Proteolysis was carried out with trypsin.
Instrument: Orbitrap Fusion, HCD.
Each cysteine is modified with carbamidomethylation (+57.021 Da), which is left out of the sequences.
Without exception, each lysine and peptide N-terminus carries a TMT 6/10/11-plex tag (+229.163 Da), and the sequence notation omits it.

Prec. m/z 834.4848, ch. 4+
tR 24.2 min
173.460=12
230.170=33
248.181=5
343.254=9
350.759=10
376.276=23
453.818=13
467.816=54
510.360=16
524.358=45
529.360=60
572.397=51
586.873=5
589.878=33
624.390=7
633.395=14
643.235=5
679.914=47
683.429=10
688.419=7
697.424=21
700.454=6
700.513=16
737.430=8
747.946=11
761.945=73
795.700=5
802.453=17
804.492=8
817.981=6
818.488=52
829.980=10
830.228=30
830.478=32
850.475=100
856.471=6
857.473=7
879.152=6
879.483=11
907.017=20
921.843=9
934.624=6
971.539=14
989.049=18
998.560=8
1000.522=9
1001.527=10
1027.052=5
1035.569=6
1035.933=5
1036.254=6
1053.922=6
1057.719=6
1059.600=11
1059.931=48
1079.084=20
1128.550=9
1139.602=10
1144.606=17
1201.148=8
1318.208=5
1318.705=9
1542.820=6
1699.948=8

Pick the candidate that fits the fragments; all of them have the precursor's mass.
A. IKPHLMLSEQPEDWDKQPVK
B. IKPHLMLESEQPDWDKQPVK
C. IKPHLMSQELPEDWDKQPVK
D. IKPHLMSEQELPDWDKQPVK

Answer: C (IKPHLMSQELPEDWDKQPVK). Matching the b and y ions to the spectrum gives 26 for A, 23 for B, 31 for C and 27 for D.

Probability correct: 99%
Interpreted peaks: 230.170 = tag ion; 343.254 = b1; 350.759 = b2++; 376.276 = y1; 467.816 = b4++; 524.358 = b5++; 529.360 = y5++; 572.397 = y3; 586.873 = y6++; 589.878 = b6++; 624.390 = b7-H2O++; 633.395 = b7++; 643.235 = int(PEDWD); 679.914 = y7++; 683.429 = y4-NH3; 688.419 = b8-H2O++; 697.424 = b8++; 700.454 = y4; 700.513 = b2; 737.430 = y8++; 761.945 = b9++; 818.488 = b10++; 829.980 = parent-H2O++++; 830.228 = parent-NH3++++; 830.478 = parent-NH3++++ isotope; 850.475 = y10++; 879.152 = b16+++; 879.483 = b16+++ isotope; 907.017 = y11++; 921.843 = b17+++; 934.624 = b4; 971.539 = y12++; 989.049 = b13++; 1027.052 = y13-NH3++; 1035.569 = y13++; 1057.719 = y5; 1079.084 = y14++; 1139.602 = b15++; 1144.606 = y15++; 1201.148 = y16++; 1699.948 = y10